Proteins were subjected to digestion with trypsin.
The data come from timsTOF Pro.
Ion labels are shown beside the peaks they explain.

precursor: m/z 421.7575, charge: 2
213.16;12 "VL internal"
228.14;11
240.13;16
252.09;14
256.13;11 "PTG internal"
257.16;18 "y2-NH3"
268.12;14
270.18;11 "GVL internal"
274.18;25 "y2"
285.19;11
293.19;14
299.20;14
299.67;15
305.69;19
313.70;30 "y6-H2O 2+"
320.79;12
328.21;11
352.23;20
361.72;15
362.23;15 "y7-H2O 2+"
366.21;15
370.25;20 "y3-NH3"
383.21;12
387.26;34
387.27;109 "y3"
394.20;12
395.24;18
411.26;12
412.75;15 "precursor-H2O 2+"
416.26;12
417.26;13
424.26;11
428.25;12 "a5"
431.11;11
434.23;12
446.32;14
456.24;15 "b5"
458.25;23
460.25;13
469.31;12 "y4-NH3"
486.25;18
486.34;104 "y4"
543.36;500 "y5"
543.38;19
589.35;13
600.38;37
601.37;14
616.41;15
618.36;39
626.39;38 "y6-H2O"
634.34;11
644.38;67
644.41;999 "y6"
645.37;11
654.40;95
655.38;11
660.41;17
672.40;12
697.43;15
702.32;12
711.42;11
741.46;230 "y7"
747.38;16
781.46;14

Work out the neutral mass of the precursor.
It is 841.500 Da, since (m/z − 1.00728) × 2 gives that value.

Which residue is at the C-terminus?
R (arginine).

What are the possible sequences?
  TPTGVLVR (confident)

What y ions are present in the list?
y2, y3, y4, y5, y6 and y7.

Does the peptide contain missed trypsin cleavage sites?
It has none.